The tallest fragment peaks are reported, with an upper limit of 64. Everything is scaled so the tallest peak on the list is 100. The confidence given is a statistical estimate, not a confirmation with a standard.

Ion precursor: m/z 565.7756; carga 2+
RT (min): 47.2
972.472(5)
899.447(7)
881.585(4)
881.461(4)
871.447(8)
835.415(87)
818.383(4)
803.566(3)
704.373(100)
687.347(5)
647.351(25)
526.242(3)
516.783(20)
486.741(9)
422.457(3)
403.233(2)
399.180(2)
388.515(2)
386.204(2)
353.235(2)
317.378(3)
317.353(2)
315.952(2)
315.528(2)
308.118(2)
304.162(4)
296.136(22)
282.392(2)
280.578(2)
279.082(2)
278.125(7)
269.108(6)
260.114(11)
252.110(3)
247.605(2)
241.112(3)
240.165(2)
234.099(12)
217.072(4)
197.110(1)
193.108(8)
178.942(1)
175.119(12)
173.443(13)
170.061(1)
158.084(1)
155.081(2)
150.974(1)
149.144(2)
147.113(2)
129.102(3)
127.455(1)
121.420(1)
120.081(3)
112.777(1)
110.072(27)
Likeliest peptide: GTHMGPFVER (prob. 0.99)
Chemical formula: C49H75N15O14S | Error: +2.5 ppm | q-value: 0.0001 | From protein: EH domain-containing protein 2 (EHD2, Q9NZN4) | Organism: Homo sapiens | Residues whose order the peaks leave open: G1-T2, P6-F7
Identified fragments: immonium H = 110.072, immonium F = 120.081, internal-GP = 155.081, y1 = 175.119, internal-HM-CO = 241.112, internal-HM = 269.108, b3-H2O = 278.125, b3 = 296.136, y2 = 304.162, y3-NH3 = 386.204, y3 = 403.233, y8(2+) = 486.741, y5 = 647.351, y6-NH3 = 687.347, y6 = 704.373, y7-NH3 = 818.383, y7 = 835.415, y8 = 972.472

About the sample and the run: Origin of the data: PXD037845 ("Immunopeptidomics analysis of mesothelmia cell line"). Sample origin: Homo sapiens. The spectra come from peptides that were not subjected to protease digestion. The instrument was Orbitrap Fusion.